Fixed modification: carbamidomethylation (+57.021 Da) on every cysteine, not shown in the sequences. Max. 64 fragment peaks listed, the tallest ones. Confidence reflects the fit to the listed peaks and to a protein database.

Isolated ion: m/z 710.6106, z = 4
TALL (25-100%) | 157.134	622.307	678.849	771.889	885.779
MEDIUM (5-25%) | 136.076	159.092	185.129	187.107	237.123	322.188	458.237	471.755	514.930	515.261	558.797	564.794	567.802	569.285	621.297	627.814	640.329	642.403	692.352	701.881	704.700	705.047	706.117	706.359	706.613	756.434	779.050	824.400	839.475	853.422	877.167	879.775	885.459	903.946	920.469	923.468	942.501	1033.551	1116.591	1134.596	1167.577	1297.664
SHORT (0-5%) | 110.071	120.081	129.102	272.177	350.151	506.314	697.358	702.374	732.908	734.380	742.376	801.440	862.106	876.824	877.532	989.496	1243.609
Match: AIALHPEMGLTYWIDWGENPEIKR (confidence 99%)
Formula: C131H195N33O36S; Error: -1.1 ppm; Share of listed intensity explained: 81%; Cleavages seen: 13 of 23; Observed mass: 2838.413 Da
Marked peaks: [(756.434, "y6"), (942.501, "y8 +GE"), (471.755, "y8(2+)"), (564.794, "y9(2+) +W"), (1243.609, "y10 +D"), (622.307, "y10(2+)"), (678.849, "y11(2+) +I"), (771.889, "y12(2+) +W"), (514.930, "y12(3+)"), (853.422, "y13(2+) +Y"), (569.285, "y13(3+)"), (903.946, "y14(2+) +T"), (1167.577, "y19(2+)"), (824.400, "y20(3+) +H"), (885.779, "y22(3+) +AL"), (923.468, "y23(3+) +I"), (185.129, "b2 +AI"), (506.314, "b5 +ALH"), (920.469, "b9"), (1033.551, "b10 +L"), (1134.596, "b11 +T"), (567.802, "b11(2+)"), (1297.664, "b12 +Y"), (742.376, "b13(2+) +W"), (1116.591, "b11-18"), (558.797, "b11-18(2+)"), (640.329, "b12-18(2+)"), (157.134, "a2"), (706.117, "p-18(4+)"), (706.359, "p-17(4+)"), (322.188, "int(ALH)"), (350.151, "int(YW)"), (110.071, "immonium H"), (136.076, "immonium Y"), (159.092, "immonium W"), (515.261, "y12(3+) iso1"), (706.613, "p-17(4+) iso1")]

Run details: Frag. method: HCD. The peptides are synthetic standards.